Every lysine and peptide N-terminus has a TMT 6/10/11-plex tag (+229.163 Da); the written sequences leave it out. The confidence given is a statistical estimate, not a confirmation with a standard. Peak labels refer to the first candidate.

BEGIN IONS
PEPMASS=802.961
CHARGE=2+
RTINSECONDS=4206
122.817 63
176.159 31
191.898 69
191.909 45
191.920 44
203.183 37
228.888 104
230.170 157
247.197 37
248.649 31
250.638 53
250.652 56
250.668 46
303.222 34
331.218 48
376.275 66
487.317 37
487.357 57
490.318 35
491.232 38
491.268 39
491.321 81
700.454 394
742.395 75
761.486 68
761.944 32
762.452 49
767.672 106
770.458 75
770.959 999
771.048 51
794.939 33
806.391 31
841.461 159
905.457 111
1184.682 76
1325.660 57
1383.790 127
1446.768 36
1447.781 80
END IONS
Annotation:
* 376.28 = y(1)
* 490.32 = y(2)
* 700.45 = y(4)
* 331.22 = b(1)
* 806.39 = b(6)
* 905.46 = b(7)
* 742.40 = b(6)-CH4SO
* 841.46 = b(7)-CH4SO
* 303.22 = a(1)
* 770.96 = prec-CH4SO^2
* 230.17 = whole tag
Suggested sequence: TM[+15.9949]GEAAVPLNK [0.99]
PTMs: oxidation on M2 | Formula: C64[13C]8H123N15[15N]2O21S | Monoisotopic mass: 1603.9009 Da | Share of listed intensity explained: 56% | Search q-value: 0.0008 | Protein: Signal recognition particle protein (ffh, A0AAP7FY27) | Organism: Lacticaseibacillus rhamnosus | Order taken from the database: M2-A6, P8-L9

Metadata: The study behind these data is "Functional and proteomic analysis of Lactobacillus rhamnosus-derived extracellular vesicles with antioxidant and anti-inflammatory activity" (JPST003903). Species: Lacticaseibacillus rhamnosus. The sample: strain: BS-Pro-8 (KCTC 15876BP); material: bacterial vesicles (extracellular vesicles and cell-derived vesicles, pooled); method: TMT 6-plex, nano-LC C18, Orbitrap Exploris 480; tmt channels: extracellular vesicles and cell-derived vesicles. The digest was prepared with trypsin. Tandem mass spectra were obtained by HCD.